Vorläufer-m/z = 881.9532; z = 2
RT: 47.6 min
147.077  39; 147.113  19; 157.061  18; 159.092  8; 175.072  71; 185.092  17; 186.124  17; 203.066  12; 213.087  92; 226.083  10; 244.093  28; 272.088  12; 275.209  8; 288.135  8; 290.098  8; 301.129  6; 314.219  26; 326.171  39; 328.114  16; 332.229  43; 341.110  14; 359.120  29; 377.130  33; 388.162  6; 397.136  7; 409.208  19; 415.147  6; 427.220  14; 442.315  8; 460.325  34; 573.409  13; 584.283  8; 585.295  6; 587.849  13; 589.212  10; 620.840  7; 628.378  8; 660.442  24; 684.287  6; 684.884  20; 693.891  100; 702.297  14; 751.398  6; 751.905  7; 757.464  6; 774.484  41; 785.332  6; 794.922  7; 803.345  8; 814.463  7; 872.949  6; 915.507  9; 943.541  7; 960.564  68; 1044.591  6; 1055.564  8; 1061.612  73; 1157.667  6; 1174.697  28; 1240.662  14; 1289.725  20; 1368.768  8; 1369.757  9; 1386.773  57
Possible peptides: {"SSSDPDLTWNSLKGKK": "secure, 99%"}
PTMs: none | Calculated mass: 1761.8897 Da | Precursor mass error: +1.2 ppm | Matched intensity: 91%
Peak assignments: 147.113 = y1, 275.209 = y2, 332.229 = y3, 460.325 = y4, 573.409 = y5, 660.442 = y6, 774.484 = y7, 960.564 = y8, 1061.612 = y9, 1174.697 = y10, 587.849 = y10^2, 1289.725 = y11, 1386.773 = y12, 693.891 = y12^2, 751.398 = y13^2, 794.922 = y14^2, 175.072 = b2, 377.130 = b4, 589.212 = b6, 702.297 = b7, 803.345 = b8, 314.219 = y3-18, 442.315 = y4-18, 757.464 = y7-17, 943.541 = y8-17, 1044.591 = y9-17, 1157.667 = y10-17, 1368.768 = y12-18, 1369.757 = y12-17, 684.884 = y12-18^2, 157.061 = b2-18, 244.093 = b3-18, 359.120 = b4-18, 684.287 = b7-18, 785.332 = b8-18, 147.077 = a2, 872.949 = precursor-18^2, 185.092 = internal DP-28, 186.124 = internal KG, 203.066 = internal SD, 213.087 = internal DP, 272.088 = internal SSD-18, 288.135 = internal TW, 290.098 = internal SSD, 301.129 = internal WN, 326.171 = internal PDL, 328.114 = internal DPD, 388.162 = internal WNS, 415.147 = internal SDPD, 427.220 = internal PDLT, 159.092 = immonium W, 751.905 = y13^2 isotope

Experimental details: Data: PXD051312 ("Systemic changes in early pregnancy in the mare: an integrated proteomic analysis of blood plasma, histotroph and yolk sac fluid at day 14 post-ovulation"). In terms of species, the sample is from Equus caballus. The digest was prepared with trypsin. Acquired with HCD fragmentation.